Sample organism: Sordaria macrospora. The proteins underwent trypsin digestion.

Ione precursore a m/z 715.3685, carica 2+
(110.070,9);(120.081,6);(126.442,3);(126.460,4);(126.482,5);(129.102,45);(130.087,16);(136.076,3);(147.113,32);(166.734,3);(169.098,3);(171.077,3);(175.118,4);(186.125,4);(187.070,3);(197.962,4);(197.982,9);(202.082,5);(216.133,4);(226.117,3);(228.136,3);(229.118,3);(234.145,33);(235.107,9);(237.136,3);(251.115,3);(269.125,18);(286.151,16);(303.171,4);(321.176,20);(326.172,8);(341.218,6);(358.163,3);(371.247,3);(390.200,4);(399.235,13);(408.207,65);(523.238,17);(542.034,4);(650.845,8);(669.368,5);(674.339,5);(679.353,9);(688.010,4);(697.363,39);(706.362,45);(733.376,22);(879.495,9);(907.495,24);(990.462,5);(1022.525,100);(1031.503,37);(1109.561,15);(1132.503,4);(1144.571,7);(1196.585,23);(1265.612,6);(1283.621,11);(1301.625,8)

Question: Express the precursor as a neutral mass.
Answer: Multiplying (m/z − 1.00728) by 2 gives a neutral mass of 1428.722 Da.

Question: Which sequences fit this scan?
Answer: ERLPGGSPLDSSSK
Match probability: 0.99

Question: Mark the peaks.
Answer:
m/z 129.102: y1-H2O
m/z 130.087: y1-NH3
m/z 147.113: y1
m/z 202.082: internal GGS
m/z 216.133: y2-H2O
m/z 229.118: internal LD
m/z 234.145: y2
m/z 269.125: b2-NH3
m/z 286.151: b2
m/z 303.171: y3-H2O
m/z 321.176: y3
m/z 326.172: internal PLD
m/z 390.200: y4-H2O
m/z 399.235: b3
m/z 408.207: y4
m/z 523.238: y5
m/z 650.845: y13 2+
m/z 669.368: a7
m/z 679.353: b7-H2O
m/z 697.363: b7
m/z 706.362: prec-H2O 2+
m/z 733.376: y7
m/z 907.495: b9
m/z 1022.525: b10
m/z 1031.503: y11
m/z 1109.561: b11
m/z 1144.571: y12
m/z 1196.585: b12
m/z 1265.612: b13-H2O
m/z 1283.621: b13

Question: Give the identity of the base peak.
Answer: m/z 1022.525 is assigned as b10, that is, the first 10 residues (ERLPGGSPLD), charge 1+.

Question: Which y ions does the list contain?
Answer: y1, y2, y3, y4, y5, y7, y11, y12 and y13.

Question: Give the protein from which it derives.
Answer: Elongation factor 2 (SMACR_00852, A0A8S9A7J5), residues 803 to 816.

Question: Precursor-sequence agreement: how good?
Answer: The error is +1.1 ppm, given a calculated m/z of 715.3677.